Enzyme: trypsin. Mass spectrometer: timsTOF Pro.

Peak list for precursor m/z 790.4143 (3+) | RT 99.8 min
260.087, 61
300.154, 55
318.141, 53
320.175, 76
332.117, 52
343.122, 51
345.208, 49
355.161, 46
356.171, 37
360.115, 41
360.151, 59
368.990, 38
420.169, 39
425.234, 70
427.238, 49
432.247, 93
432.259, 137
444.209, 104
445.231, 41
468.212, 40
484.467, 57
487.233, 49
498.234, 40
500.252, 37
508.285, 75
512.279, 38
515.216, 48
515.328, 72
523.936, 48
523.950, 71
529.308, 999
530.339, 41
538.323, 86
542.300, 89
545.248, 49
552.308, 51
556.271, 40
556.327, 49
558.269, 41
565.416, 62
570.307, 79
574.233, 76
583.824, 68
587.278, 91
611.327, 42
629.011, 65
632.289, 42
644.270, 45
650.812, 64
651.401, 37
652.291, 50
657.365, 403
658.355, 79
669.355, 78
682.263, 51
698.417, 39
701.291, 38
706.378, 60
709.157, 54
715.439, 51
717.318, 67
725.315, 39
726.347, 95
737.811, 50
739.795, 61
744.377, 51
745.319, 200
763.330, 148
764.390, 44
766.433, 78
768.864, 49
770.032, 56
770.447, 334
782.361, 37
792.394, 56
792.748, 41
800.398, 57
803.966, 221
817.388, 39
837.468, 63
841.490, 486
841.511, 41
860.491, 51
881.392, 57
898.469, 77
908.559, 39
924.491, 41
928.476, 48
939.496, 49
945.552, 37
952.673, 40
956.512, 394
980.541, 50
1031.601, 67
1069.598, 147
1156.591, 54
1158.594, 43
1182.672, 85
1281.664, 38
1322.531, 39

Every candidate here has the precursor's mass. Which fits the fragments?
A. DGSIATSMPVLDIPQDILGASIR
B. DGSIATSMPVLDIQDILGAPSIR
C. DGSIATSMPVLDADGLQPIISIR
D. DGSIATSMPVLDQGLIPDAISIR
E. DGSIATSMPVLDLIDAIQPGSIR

Choose E, DGSIATSMPVLDLIDAIQPGSIR. Matched b and y ions stand at 8 for A, 8 for B, 8 for C, 7 for D and 14 for E.

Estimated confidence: 0.99
Annotation: 432.259 y4; 529.308 y5; 657.365 y6; 770.447 y7; 841.490 y8; 956.512 y9; 1069.598 y10; 1182.672 y11; 803.966 y15++; 260.087 b3; 444.209 b5; 545.248 b6; 632.289 b7; 763.330 b8; 512.279 y5-NH3; 939.496 y9-NH3; 355.161 b4-H2O; 745.319 b8-H2O; 300.154 IDA internal; 538.323 PVLDL internal